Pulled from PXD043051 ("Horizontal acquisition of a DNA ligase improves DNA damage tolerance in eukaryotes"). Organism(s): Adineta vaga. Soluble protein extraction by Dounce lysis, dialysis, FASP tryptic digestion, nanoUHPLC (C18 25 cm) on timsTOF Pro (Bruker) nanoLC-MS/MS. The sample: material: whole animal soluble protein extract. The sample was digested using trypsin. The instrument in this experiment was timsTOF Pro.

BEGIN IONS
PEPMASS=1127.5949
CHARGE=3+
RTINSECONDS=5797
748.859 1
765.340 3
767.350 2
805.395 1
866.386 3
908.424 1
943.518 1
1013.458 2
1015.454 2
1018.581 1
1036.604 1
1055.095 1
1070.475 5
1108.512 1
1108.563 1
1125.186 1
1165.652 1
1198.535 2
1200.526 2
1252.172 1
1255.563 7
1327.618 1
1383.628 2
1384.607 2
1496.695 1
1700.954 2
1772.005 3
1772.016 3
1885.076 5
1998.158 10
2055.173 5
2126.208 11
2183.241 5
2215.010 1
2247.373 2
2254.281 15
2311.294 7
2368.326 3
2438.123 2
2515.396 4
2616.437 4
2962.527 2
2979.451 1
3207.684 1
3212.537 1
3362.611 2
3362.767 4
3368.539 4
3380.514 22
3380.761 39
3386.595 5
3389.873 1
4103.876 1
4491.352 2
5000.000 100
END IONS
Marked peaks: 765.340 is y6, 866.386 is y7 +T, 1013.458 is y8 +F, 1070.475 is y9 +G, 1198.535 is y11 +AG, 1255.563 is y12 +G, 1383.628 is y14 +GA, 1496.695 is y15 +I, 748.859 is y15^2, 805.395 is y16^2 +I, 1700.954 is b15, 1772.005 is b16 +A, 1885.076 is b17 +I, 1998.158 is b18 +I, 2055.173 is b19 +G, 2126.208 is b20 +A, 2183.241 is b21 +G, 2254.281 is b22 +A, 2311.294 is b23 +G, 2368.326 is b24 +G, 2515.396 is b25 +F, 2616.437 is b26 +T, 2962.527 is b29 +C[Carbamidomethyl]AD, 1055.095 is b20-17^2, 3380.761 is precursor
First choice: IKIPENLEIEPEPVVAIIGAGAGGFTC[Carbamidomethyl]ADMLR (high)
Mods: carbamidomethylation on C27
Formula: C150H246N38O46S2
Precursor mass error: +3.2 ppm
Bond coverage: 13 of 31
Measured neutral mass: 3379.763 Da